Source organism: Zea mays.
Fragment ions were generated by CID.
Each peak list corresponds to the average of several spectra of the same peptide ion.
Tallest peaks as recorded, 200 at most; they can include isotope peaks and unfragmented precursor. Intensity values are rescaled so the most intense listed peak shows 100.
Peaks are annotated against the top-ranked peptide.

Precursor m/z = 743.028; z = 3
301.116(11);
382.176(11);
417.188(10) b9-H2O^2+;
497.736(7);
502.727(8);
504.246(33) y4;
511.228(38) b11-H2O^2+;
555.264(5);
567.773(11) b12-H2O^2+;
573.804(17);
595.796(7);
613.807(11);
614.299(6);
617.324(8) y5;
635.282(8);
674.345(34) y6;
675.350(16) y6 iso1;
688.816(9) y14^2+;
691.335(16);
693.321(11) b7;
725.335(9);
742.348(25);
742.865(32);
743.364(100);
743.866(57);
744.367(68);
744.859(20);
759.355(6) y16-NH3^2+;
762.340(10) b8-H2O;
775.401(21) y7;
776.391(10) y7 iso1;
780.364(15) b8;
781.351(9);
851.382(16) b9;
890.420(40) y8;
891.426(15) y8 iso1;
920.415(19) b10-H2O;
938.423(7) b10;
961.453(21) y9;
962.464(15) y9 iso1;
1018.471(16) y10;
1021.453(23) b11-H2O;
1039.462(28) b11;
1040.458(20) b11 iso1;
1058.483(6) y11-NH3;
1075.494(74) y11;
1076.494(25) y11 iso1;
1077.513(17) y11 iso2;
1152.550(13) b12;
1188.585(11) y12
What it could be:
1) HGLPNSSSASTLGGADTGLSQNR (very high, 99%)
PTMs: none; Chemical formula: C89H147N31O36; Calculated monoisotopic mass: 2226.0625 Da; Backbone bonds with an ion: 13 of 22